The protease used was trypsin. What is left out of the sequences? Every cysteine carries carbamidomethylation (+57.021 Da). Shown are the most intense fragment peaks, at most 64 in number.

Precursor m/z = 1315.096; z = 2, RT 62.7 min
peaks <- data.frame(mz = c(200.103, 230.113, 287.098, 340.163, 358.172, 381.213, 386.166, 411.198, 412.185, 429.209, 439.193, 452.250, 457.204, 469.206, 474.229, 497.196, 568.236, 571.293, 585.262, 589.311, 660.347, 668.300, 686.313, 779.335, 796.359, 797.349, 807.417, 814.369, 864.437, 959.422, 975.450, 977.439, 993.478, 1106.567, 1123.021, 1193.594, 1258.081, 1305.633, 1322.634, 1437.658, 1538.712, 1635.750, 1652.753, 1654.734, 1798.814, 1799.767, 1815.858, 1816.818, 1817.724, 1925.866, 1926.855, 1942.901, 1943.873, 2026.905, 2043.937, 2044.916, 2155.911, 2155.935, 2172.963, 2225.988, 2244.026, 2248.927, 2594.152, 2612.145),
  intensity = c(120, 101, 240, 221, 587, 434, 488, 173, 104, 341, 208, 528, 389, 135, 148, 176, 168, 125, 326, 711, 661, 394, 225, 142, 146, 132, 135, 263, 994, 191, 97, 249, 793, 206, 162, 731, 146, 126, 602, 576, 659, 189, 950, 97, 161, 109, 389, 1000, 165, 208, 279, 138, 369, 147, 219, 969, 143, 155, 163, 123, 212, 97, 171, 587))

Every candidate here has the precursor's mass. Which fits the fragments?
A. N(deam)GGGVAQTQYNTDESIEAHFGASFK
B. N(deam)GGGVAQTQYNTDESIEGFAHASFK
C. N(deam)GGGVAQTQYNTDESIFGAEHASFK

Pick B, N(deam)GGGVAQTQYNTDESIEGFAHASFK.

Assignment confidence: 98%
Peak assignments:
ion	m/z
y3	381.213
y4	452.250
y5	589.311
y6	660.347
y7	807.417
y8	864.437
y9	993.478
y10	1106.567
y11	1193.594
y12	1322.634
y13	1437.658
y14	1538.712
y15	1652.753
y17	1943.873
y18	2044.916
y19	2172.963
y20	2244.026
b4	287.098
b5	386.166
b6	457.204
b7	585.262
b8	686.313
b9	814.369
b10	977.439
y5-H2O	571.293
y17-H2O	1925.866
y17-NH3	1926.855
y18-H2O	2026.905
y19-NH3	2155.935
y20-H2O	2225.988
b6-H2O	439.193
b7-NH3	568.236
b8-H2O	668.300
b9-H2O	796.359
b9-NH3	797.349
b10-H2O	959.422
a5	358.172
a6	429.209
internal AQ	200.103
internal QT	230.113